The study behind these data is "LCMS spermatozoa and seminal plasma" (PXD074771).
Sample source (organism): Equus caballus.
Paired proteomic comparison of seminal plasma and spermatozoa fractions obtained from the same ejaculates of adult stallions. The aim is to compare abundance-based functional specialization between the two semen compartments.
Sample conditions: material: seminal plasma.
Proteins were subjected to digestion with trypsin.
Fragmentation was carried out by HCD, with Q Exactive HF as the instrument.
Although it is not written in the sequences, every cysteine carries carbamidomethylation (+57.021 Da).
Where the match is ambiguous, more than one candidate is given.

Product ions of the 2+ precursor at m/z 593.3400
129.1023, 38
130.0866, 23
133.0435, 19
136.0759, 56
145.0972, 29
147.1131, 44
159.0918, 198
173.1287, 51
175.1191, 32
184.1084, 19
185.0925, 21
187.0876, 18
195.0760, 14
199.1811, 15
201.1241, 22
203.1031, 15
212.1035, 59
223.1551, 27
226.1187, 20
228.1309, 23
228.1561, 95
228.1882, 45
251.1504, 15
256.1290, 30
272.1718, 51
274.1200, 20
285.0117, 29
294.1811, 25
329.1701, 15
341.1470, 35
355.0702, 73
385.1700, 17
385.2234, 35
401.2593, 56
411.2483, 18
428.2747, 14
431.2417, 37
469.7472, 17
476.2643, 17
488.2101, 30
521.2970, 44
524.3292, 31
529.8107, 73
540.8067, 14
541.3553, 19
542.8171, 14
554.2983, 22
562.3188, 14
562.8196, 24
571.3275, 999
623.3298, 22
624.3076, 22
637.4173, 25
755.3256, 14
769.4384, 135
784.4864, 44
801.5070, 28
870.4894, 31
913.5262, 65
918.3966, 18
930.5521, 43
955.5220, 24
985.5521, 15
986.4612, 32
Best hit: [Delta:H(2)C(2)]-TQEFLLRPR
Est. probability: 0.85
Precursor error: -1.0 ppm
Intensity explained: 19%
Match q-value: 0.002
Organism: Equus caballus
Observed mass: 1184.665 Da
Order not shown by the fragments: F4-L5
Labelled peaks:
* 175.1191 = y1
* 272.1718 = y2
* 428.2747 = y3
* 541.3553 = y4
* 801.5070 = y6
* 401.2593 = y6^2+
* 930.5521 = y7
* 529.8107 = y8^2+
* 256.1290 = b2
* 385.1700 = b3
* 411.2483 = y3-17
* 524.3292 = y4-17
* 637.4173 = y5-17
* 784.4864 = y6-17
* 913.5262 = y7-17
* 521.2970 = y8-17^2+
* 228.1309 = a2